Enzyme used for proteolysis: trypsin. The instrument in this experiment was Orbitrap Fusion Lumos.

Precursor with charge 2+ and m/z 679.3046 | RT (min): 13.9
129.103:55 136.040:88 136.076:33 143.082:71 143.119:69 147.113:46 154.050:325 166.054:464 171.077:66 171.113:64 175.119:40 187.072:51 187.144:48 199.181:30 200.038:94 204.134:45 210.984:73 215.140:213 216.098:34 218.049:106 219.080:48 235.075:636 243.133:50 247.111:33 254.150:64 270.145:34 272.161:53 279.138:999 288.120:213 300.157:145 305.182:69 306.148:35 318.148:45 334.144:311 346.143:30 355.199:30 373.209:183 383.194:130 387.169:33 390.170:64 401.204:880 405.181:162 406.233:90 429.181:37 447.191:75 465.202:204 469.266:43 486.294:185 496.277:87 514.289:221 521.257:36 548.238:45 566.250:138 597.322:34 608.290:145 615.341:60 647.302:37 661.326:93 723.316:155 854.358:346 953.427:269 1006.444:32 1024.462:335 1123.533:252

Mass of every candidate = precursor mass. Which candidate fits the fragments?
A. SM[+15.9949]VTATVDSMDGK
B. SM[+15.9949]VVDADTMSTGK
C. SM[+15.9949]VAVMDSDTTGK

C; SM[+15.9949]VAVMDSDTTGK.

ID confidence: 99%
Assignments: 235.075 b2, 854.358 y8, 1024.462 y10, 334.144 b3, 953.427 y9, 1123.533 y11, 405.181 b4, 723.316 y7, 608.290 y6, 406.233 y4, 305.182 y3, 171.077 b2-CH4SO, 129.103 y1-H2O, 147.113 y1, 318.148 internal M[+15.9949]VA, 204.134 y2, 647.302 precursor-CH4SO^2, 521.257 y5, 306.148 a3, 270.145 b3-CH4SO, 387.169 b4-H2O, 1006.444 y10-H2O, 346.143 internal VMD